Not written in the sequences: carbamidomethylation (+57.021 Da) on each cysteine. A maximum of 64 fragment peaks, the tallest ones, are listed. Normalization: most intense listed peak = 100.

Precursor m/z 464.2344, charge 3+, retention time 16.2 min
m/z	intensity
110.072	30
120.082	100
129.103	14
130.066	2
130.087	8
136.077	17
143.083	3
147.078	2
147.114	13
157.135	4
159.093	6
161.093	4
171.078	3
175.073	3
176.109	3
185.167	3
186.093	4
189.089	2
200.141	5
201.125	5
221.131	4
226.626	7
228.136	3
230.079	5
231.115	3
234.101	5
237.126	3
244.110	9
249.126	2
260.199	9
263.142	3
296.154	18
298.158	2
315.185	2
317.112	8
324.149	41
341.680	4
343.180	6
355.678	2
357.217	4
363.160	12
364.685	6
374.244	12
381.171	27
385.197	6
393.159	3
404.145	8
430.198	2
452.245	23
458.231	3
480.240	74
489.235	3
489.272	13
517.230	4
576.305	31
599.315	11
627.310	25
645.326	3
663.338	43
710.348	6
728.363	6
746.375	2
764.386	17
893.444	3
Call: HWGVFTSSDNLK
Probability correct: 99%
Modified residues: none; Chemical formula: C63H91N17O19; Species: Saccharomyces cerevisiae
Fragment assignments: 147.114 [y(1)], 260.199 [y(2)], 374.244 [y(3)], 489.272 [y(4)], 576.305 [y(5)], 663.338 [y(6)], 764.386 [y(7)], 324.149 [b(2)], 381.171 [b(3)], 480.240 [b(4)], 627.310 [b(5)], 728.363 [b(6)], 364.685 [b(6)(2+)], 129.103 [y(1)-H2O], 130.087 [y(1)-NH3], 357.217 [y(3)-NH3], 645.326 [y(6)-H2O], 746.375 [y(7)-H2O], 893.444 [y(8)-H2O], 363.160 [b(3)-H2O], 710.348 [b(6)-H2O], 355.678 [b(6)-H2O(2+)], 296.154 [a(2)], 452.245 [a(4)], 599.315 [a(5)], 458.231 [prec-H2O(3+)], 147.078 [SS-CO internal], 161.093 [TS-CO internal], 171.078 [TS-H2O internal], 175.073 [SS internal], 189.089 [TS internal], 200.141 [NL-CO internal], 221.131 [FT-CO internal], 228.136 [NL internal], 230.079 [DN internal], 231.115 [FT-H2O internal], 244.110 [WG internal], 249.126 [FT internal], 317.112 [SDN internal], 343.180 [WGV internal], 404.145 [SSDN internal], 430.198 [SDNL internal], 110.072 [Imm-H], 120.082 [Imm-F], 159.093 [Imm-W]

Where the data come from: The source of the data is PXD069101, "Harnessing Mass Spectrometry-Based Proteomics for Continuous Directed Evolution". The sample was taken from Saccharomyces cerevisiae. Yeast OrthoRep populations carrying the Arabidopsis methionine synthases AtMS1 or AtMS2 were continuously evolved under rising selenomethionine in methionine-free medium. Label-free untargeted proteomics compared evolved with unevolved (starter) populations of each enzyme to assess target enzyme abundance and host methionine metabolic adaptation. Recorded for this sample: method: nano C18 LC, Orbitrap Fusion DDA, label-free. Proteins were cut into peptides with trypsin. The fragments were produced by HCD.